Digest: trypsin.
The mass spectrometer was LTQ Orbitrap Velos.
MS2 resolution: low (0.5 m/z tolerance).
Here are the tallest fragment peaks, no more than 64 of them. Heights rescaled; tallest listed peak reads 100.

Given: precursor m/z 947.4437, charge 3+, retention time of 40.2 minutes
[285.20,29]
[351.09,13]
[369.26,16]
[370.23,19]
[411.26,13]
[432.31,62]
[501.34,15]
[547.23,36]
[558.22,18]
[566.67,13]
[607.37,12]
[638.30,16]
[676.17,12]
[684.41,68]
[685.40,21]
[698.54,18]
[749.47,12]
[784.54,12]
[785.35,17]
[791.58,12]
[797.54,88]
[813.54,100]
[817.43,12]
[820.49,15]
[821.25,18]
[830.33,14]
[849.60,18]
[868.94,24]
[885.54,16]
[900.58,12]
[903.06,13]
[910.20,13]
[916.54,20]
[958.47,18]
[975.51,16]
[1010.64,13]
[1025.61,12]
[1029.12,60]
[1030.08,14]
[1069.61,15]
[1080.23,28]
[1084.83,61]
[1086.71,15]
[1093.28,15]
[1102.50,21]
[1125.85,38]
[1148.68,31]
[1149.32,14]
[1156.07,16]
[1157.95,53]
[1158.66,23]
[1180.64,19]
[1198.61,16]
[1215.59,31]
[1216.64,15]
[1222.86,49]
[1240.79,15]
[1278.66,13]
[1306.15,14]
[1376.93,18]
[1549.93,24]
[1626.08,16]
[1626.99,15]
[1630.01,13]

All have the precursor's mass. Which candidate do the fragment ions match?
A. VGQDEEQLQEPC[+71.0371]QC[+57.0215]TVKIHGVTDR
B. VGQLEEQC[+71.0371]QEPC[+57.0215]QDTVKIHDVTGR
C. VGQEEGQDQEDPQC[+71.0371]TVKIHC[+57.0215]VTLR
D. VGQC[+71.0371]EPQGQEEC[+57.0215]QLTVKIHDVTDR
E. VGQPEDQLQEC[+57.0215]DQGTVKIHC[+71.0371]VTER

The answer is B.

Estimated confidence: 0.85
Fragment ions: 813.54: y14^2, 797.54: y7, 684.41: y6, 432.31: y4, 1029.12: y17^2, 1157.95: y19^2, 1125.85: y10, 547.23: y5, 1148.68: y19-18^2, 1215.59: b10, 285.20: b3, 868.94: y15-18^2, 685.40: y6 isotope, 958.47: b8 or b16^2, 849.60: b14-18^2, 638.30: b6-18, 1198.61: b10-17, 1216.64: b10 isotope, 1093.28: y18^2, 1240.79: y11, 1278.66: y21^2, 784.54: b7